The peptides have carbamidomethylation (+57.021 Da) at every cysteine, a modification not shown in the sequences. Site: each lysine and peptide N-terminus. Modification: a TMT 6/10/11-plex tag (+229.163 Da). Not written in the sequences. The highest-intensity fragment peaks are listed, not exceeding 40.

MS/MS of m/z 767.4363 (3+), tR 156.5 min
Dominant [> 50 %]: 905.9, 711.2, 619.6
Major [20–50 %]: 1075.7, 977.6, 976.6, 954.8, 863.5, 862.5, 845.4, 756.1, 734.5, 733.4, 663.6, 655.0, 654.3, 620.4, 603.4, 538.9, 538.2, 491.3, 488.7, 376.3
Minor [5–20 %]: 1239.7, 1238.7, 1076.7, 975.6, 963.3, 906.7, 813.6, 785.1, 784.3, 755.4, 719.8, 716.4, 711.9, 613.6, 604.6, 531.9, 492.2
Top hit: LFLPLYVYSLENQDK
Posterior probability: 99%
Formula: C104[13C]8H172N20[15N]2O29
Monoisotopic mass: 2299.2870 Da
Explained intensity: 73%
Bond coverage: 10 of 14
Source protein: Protein CLEC16A (CLEC16A, Q2KHT3)
Position in protein: 287-301
Observed mass: 2299.287 Da
Order not fixed by the main ion series: L1-L3, P4-L5, N12-Q13
Explained peaks:
376.3  y1
491.3  y2
492.2  y2 isotope
531.9  y7 2+
538.2  b7 2+
603.4  b3
604.6  b3 isotope
613.6  y8 2+
619.6  b8 2+ or y3
663.6  b9 2+
711.2  b10-H2O 2+
716.4  y4-NH3
719.8  b10 2+
733.4  y4
734.5  y4 isotope
784.3  b11 2+
813.6  b5
845.4  y5-NH3
862.5  y5
863.5  y5 isotope
905.9  b13 2+ or y13 2+
963.3  b14 2+
975.6  y6
976.6  b6
977.6  b6 isotope
1075.7  b7
1076.7  b7 isotope
1238.7  b8
1239.7  b8 isotope

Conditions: Sample origin: Homo sapiens. Digestion protease: trypsin. The peptide ions were fragmented by CID; the mass spectrometer was Orbitrap Fusion Lumos. MS2 resolution: low (0.5 m/z tolerance).